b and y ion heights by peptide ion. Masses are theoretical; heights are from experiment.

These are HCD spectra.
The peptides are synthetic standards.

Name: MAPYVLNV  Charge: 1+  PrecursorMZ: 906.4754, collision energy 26
203.0849 2 b2
232.1292 8 y2
300.1376 7 b3
345.2133 6 y3
444.2816 8 y4
463.2010 26 b4
562.2694 63 b5
607.3450 1 y5
675.3535 49 b6
704.3978 100 y6
775.4349 3 y7
789.3964 12 b7

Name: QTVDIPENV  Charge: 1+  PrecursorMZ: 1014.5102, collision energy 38
230.1135 82 b2
232.1292 100 y2
329.1819 29 b3
444.2089 71 b4
458.2245 96 y4

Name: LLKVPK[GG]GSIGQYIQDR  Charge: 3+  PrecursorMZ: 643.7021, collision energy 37
175.1190 60 y1
227.1754 28 b2
290.1459 8 y2
355.2704 8 b3
418.2045 26 y3
454.3388 37 b4
531.2885 43 y4
689.8573 8 y11(2+)
694.3519 52 y5
738.3837 72 y12(2+)
822.4105 22 y6
879.4319 100 y7
937.5829 4 b8
992.5160 17 y8
1079.5480 13 y9
1136.5695 55 y10
1378.7074 7 y11
1475.7601 10 y12

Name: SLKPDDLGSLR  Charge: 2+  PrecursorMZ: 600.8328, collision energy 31
175.1190 3 y1
201.1234 4 b2
329.2183 1 b3
432.2565 2 y4
436.7273 5 y8(2+)
500.7747 30 y9(2+)
545.3406 12 y5
656.3250 1 b6
660.3675 9 y6
775.3945 4 y7
872.4472 100 y8
1000.5422 5 y9

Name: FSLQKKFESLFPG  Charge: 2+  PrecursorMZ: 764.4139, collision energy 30
173.0921 100 y2
235.1077 8 b2
320.1605 14 y3
348.1918 2 b3
476.2504 5 b4
504.7793 2 b8(2+)
548.2953 3 b9(2+)
604.3453 2 b5
604.8373 5 b10(2+)
647.3637 2 y11(2+)
678.3715 8 b11(2+)
726.8979 1 b12(2+)
732.4403 3 b6
879.5087 3 b7
924.4825 2 y8
1008.5513 9 b8
1095.5834 2 b9
1208.6674 10 b10
1355.7358 21 b11

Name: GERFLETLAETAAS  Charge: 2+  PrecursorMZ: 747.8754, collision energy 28
106.0499 9 y1
177.0870 43 y2
248.1241 14 y3
343.1725 9 b3
349.1718 18 y4
417.2112 7 b7(2+)
473.7533 43 b8(2+)
478.2144 7 y5
490.2408 5 b4
509.2718 89 b9(2+)
549.2515 5 y6
573.7931 73 b10(2+)
603.3250 27 b5
624.3170 91 b11(2+)
659.8355 27 b12(2+)
662.3356 5 y7
695.3541 14 b13(2+)
719.3646 5 y13(2+)
732.3675 50 b6
833.4152 34 b7
946.4993 100 b8
1017.5364 84 b9
1146.5790 77 b10
1247.6266 27 b11
1318.6637 27 b12